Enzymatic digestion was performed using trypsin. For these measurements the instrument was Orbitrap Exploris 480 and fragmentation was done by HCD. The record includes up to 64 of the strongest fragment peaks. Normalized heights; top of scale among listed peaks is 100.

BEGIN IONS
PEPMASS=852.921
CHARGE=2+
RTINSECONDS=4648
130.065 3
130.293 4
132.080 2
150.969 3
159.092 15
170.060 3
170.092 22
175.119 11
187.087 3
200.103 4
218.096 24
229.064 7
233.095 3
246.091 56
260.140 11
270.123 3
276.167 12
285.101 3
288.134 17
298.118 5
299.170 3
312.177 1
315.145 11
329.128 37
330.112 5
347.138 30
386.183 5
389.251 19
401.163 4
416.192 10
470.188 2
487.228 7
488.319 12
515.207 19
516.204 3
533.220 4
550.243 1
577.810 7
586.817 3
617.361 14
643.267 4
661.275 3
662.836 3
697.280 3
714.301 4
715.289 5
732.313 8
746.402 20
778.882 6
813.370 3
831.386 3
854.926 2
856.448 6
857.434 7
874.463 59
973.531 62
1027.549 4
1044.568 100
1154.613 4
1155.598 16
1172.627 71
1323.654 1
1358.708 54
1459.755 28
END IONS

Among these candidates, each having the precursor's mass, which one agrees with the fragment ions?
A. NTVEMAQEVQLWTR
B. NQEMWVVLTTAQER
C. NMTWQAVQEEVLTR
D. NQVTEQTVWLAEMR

C
Per candidate, the matched b and y ions number 2 for A, 1 for B, 19 for C and 1 for D.

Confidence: 99%
Identified fragments: 175.119: y1 | 276.167: y2 | 389.251: y3 | 488.319: y4 | 617.361: y5 | 746.402: y6 | 874.463: y7 | 973.531: y8 | 1044.568: y9 | 1172.627: y10 | 586.817: y10^2+ | 1358.708: y11 | 1459.755: y12 | 246.091: b2 | 347.138: b3 | 533.220: b4 | 661.275: b5 | 732.313: b6 | 831.386: b7 | 856.448: y7-H2O | 857.434: y7-NH3 | 1027.549: y9-NH3 | 1154.613: y10-H2O | 1155.598: y10-NH3 | 577.810: y10-H2O^2+ | 229.064: b2-NH3 | 329.128: b3-H2O | 330.112: b3-NH3 | 515.207: b4-H2O | 643.267: b5-H2O | 714.301: b6-H2O | 715.289: b6-NH3 | 813.370: b7-H2O | 218.096: a2 | 200.103: internal QA | 233.095: internal MT | 260.140: internal TW-CO | 270.123: internal TW-H2O | 288.134: internal TW | 299.170: internal QAV | 315.145: internal WQ | 386.183: internal WQA | 416.192: internal TWQ | 487.228: internal TWQA | 159.092: imm. W